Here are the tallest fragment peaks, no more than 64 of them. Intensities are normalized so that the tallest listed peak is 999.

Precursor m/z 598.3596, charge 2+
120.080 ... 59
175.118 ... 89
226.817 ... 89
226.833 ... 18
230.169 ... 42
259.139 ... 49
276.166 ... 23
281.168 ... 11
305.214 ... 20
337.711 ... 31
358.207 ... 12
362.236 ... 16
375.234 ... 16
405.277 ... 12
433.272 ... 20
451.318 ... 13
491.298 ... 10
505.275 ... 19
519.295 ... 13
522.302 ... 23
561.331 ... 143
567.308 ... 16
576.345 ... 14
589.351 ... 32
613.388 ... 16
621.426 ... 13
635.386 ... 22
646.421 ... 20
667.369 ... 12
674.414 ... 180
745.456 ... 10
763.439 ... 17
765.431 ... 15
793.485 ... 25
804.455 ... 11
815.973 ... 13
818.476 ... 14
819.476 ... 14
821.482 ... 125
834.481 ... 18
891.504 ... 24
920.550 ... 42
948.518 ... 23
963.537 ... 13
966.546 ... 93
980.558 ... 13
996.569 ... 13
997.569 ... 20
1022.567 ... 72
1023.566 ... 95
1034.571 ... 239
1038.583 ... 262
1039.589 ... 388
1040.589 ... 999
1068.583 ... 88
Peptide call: [TMTpro]-GAQLFVTR (prob. 99%)
Molecular formula: C48[13C]7H91N13[15N]2O14 | Matched intensity: 27% | Cleavages seen: 7 of 7 | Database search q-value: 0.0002 | Residues the ladder does not order: none
Annotation:
175.118	y1
276.166	y2
375.234	y3
522.302	y4
635.386	y5
763.439	y6
834.481	y7
362.236	b1
433.272	b2
561.331	b3
674.414	b4
821.482	b5
920.550	b6
259.139	y2-NH3
358.207	y3-NH3
505.275	y4-NH3
804.455	b5-NH3
405.277	a2
646.421	a4
793.485	a5
589.351	parent-H2O²⁺
120.080	F immonium
305.214	cleaved tag

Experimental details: Digestion was done with trypsin. Which instrument? Orbitrap Fusion Lumos.